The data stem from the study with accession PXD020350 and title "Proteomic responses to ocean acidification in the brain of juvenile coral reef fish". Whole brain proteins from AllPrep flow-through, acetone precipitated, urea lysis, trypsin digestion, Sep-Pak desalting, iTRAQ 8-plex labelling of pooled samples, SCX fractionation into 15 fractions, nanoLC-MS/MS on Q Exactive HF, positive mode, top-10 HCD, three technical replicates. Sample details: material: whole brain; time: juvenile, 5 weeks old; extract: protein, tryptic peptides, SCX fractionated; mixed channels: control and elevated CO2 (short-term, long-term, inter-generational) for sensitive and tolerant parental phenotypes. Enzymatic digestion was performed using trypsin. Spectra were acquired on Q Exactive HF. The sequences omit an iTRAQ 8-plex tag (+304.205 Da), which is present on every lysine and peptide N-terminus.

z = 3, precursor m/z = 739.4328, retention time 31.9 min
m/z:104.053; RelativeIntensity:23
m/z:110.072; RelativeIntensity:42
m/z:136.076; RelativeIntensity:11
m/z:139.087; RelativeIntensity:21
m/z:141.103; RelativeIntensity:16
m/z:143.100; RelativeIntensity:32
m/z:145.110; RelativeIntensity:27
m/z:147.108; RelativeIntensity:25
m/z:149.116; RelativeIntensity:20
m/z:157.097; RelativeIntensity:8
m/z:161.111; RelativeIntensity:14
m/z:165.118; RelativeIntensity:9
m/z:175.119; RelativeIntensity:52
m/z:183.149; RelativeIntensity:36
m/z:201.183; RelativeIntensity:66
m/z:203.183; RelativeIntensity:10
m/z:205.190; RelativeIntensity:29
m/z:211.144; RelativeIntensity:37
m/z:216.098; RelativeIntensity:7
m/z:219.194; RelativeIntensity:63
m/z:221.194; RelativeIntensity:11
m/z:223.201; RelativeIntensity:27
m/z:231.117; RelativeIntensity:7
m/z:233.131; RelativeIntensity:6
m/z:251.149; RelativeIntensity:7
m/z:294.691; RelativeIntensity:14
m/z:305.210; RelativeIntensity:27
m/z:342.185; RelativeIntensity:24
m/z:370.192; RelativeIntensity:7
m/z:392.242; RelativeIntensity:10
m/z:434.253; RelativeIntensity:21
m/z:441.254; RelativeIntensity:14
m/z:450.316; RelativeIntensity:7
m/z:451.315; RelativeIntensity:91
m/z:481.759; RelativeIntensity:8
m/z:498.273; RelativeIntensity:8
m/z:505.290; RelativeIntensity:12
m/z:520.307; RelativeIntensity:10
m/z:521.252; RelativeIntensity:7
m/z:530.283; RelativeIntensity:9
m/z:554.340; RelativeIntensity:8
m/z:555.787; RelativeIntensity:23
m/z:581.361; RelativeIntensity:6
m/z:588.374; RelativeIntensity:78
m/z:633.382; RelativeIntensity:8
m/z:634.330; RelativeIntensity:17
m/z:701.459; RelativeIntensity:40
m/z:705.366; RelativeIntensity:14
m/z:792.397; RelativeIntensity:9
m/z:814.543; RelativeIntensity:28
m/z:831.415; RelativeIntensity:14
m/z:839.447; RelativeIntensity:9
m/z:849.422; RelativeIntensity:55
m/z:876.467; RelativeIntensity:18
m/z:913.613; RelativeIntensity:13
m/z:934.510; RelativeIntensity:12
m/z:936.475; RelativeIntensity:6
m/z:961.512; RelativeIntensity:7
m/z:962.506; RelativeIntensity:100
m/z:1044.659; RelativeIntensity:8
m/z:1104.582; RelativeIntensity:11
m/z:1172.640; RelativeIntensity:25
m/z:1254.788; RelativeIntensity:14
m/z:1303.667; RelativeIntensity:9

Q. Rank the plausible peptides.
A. EAEASGLPLMVIIHK
Assignment confidence: 0.99

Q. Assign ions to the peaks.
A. {"y1": 451.315, "y2": 588.374, "y2(2+)": 294.691, "y3": 701.459, "y4": 814.543, "y5": 913.613, "y6": 1044.659, "y8": 1254.788, "b1": 434.253, "b2": 505.290, "b3": 634.330, "b4": 705.366, "b5": 792.397, "b6": 849.422, "b7": 962.506, "b9": 1172.640, "b10": 1303.667, "b6-H2O": 831.415, "a7": 934.510, "LP-CO internal": 183.149, "LP internal": 211.144, "ASG internal": 216.098, "MV internal": 231.117, "IH internal": 251.149, "PLM internal": 342.185, "PLMV internal": 441.254, "immonium M": 104.053, "immonium H": 110.072, "intact tag": 305.210}

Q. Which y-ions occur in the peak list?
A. y1, y2, y3, y4, y5, y6 and y8.

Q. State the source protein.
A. Thioredoxin domain-containing protein 12 (A0A3Q1FWS5), residues 50 to 64.

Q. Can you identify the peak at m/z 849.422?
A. That peak, m/z 849.422, is b6: the first 6 residues (EAEASG), charge 1+.